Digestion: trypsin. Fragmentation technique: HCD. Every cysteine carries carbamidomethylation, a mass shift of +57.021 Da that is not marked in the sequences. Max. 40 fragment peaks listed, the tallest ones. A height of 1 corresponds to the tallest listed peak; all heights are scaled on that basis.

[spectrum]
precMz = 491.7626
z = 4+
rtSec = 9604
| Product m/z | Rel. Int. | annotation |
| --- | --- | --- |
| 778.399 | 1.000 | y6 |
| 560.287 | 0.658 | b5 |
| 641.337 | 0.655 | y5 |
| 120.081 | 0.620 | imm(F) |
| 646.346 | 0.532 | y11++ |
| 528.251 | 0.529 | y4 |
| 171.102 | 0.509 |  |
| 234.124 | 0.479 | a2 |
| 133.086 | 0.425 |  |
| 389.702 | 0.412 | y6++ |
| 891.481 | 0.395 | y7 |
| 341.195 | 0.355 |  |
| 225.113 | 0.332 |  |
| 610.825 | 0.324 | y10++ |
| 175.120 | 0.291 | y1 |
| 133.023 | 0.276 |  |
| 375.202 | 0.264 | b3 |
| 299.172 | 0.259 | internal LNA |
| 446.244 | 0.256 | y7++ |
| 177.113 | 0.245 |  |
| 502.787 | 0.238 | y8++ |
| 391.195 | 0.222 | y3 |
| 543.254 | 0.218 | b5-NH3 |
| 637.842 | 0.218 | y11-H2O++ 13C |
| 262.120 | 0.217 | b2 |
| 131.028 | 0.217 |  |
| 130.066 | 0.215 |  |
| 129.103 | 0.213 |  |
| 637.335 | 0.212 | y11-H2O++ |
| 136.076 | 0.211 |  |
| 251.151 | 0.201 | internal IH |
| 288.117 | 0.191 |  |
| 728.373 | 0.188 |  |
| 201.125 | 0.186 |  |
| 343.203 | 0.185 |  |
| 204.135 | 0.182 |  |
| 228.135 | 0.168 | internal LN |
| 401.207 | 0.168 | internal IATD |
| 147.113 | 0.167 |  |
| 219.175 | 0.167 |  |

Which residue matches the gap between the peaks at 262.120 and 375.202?
A gap of 113.082 fits leucine or isoleucine (L/I), residue mass 113.084.

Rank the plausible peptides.
NFLNAIATDIIHLHSQ(+0.98)R (high)

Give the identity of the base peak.
What appears at m/z 778.399 is y6, namely the last 6 residues (HLHSQR), charge 1+.